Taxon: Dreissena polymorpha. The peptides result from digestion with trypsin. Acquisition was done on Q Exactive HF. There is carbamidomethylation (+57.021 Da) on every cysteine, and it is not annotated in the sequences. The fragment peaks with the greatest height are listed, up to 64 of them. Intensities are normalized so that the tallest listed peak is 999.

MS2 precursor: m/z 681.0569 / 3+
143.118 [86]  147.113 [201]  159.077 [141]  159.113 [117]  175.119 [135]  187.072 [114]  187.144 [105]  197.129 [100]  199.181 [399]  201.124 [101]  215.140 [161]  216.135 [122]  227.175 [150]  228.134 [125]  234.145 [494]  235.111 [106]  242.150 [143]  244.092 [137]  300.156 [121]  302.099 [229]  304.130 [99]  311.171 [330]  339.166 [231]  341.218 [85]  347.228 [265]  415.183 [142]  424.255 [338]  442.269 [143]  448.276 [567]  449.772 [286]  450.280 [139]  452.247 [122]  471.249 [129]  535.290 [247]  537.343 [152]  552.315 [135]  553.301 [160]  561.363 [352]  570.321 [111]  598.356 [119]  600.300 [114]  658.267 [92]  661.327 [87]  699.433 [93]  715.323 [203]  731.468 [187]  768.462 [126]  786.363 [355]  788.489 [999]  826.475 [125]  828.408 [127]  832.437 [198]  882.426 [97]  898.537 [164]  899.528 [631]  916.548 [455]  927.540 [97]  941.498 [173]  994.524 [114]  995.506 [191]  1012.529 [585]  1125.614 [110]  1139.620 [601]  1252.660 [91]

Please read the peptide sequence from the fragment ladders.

The precursor appears at m/z 681.0569 with charge 3+; its neutral mass is 2040.149 Da.

y series, C-terminal residue first, counted from water plus a proton (19.018):
y1 147.113: +128.095 = K
y2 234.145: +87.032 = S
y3 347.228: +113.083 = L/I
y4 448.276: +101.048 = T
y5 561.363: +113.087 = L/I
y7 731.468: +170.105 = possibly A + V, or G + L/I
y8 788.489: +57.021 = G
y9 916.548: +128.059 = Q
Step from the last y ion to MH+: 1124.61 = a gap, left open

b ladder from the N-terminus, baseline proton = 1.007:
b2 227.175: +226.168 = a gap consistent with L/I + L/I
b? 598.356: +371.181 = a gap, left open
b? 826.475: +228.119 = possibly D + L/I, or E + V
b? 941.498: +115.023 = D
b? 1012.529: +71.031 = A
b? 1125.614: +113.085 = L/I

That gives <gap 226.168><gap 371.181><gap 228.119>DALQG<gap 170.105>LTLSK; these steps do not settle the rest. L stands for leucine or isoleucine, which have the same mass.

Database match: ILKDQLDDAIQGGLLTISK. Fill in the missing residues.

- IL: calculated 226.168, observed 226.168
- KDQ: calculated 371.180, observed 371.181
- LD: calculated 228.111, observed 228.119
- GL: calculated 170.106, observed 170.105
Total: 2040.147 Da calculated, 2040.149 Da from the precursor.

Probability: 0.99
Peak assignments: {"y8+": 788.489, "y9-NH3+": 899.528, "b9+": 1012.529, "y4+": 448.276, "y2+": 234.145, "y9+": 916.548, "a2+": 199.181, "y5+": 561.363, "y9-H2O++": 449.772, "y3+": 347.228, "DDA internal": 302.099, "y1+": 147.113, "b9-NH3+": 995.506, "y7+": 731.468, "b8+": 941.498, "y9-H2O+": 898.537, "LT internal": 215.140, "b2+": 227.175, "QL internal": 242.150, "LDDA internal": 415.183, "DA-CO internal": 159.077, "DQ internal": 244.092, "b8++": 471.249, "GGL internal": 228.134, "b7+": 826.475, "y2-H2O+": 216.135, "DAI internal": 300.156, "b5+": 598.356, "b9-H2O+": 994.524, "DA internal": 187.072, "b10+": 1125.614, "LT-CO internal": 187.144, "IS internal": 201.124, "LT-H2O internal": 197.129, "GGLL internal": 341.218}